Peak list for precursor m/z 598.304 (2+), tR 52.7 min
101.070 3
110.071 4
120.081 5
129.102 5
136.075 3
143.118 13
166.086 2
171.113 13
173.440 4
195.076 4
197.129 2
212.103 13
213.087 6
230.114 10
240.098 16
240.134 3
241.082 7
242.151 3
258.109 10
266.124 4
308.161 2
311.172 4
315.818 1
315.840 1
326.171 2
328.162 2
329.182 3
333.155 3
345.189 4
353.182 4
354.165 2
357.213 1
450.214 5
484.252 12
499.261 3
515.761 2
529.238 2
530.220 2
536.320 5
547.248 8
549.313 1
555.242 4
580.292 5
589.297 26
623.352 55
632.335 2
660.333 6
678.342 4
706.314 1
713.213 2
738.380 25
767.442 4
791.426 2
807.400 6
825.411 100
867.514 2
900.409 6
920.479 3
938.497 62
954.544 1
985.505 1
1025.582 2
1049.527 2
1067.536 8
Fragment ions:
a1	101.070
imm(F)	120.081
y1	166.086
a2	230.114
b2-H2O	240.098
b2-NH3	241.082
b2	258.109
int. STR	345.189
b3-H2O	353.182
b3-NH3	354.165
b8-H2O²⁺	450.214
b9²⁺	515.761
y4	536.320
b5-H2O	555.242
p-H2O²⁺	589.297
y5	623.352
y6	738.380
y7-H2O	807.400
y7	825.411
b8-NH3	900.409
y8-H2O	920.479
y8	938.497
y9-H2O	1049.527
y9	1067.536
Match: QEISDSTRIF (confidence 99%)
Modified residues: none | Elemental formula: C51H82N14O19 | Calculated monoisotopic mass: 1194.5881 Da | Share of listed intensity explained: 70% | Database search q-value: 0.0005 | Source protein: Mitogen-activated protein kinase kinase kinase kinase 3 (MAP4K3, Q8IVH8)

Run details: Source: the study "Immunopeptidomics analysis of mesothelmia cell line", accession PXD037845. The biological material was derived from Homo sapiens. The spectra come from peptides that were not subjected to protease digestion. For these measurements the instrument was Orbitrap Fusion.